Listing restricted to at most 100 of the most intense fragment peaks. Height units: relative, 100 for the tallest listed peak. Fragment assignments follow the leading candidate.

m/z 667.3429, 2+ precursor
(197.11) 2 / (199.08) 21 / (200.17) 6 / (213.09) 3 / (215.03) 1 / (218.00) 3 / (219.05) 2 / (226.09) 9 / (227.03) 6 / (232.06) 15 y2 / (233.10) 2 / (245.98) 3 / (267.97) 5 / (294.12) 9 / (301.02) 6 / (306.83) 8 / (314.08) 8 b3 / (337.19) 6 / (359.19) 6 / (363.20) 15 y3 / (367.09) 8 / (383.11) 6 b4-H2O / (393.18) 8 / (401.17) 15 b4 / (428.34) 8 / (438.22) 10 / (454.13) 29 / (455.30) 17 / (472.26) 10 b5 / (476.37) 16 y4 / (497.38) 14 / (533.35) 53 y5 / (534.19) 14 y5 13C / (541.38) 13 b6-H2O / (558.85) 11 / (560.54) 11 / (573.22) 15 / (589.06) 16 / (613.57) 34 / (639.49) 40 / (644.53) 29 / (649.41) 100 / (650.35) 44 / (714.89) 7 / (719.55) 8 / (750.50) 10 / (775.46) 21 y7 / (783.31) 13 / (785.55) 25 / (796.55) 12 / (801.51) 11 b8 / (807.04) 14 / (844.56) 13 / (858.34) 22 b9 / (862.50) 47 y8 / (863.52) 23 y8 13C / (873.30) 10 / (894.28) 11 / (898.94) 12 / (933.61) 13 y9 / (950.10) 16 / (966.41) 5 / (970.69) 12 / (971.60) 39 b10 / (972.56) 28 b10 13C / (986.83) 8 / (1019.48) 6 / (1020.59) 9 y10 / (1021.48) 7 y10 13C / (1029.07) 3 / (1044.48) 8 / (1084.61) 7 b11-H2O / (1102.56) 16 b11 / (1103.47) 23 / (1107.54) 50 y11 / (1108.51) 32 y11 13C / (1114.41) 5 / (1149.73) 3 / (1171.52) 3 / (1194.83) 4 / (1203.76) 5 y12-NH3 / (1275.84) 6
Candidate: (+42.01)-AISSASIEGLMGR
Chance of being right: 85%
Next best: none found
Mass error: +0.4 ppm
Share of listed intensity explained: 41%
Taxon: Homo sapiens
Precursor neutral mass: 1332.671 Da
Order not fixed by the main ion series: A1-I2, I7-E8, G12-R13

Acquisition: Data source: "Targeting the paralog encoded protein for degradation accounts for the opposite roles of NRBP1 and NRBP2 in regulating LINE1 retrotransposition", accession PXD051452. Sample source (organism): Homo sapiens. Sample conditions: strain: MCF-7; material: cells; extract: immunoprecipitate, in-gel trypsin digest. Proteolytic enzyme: trypsin. Fragment tolerance: 0.5 m/z.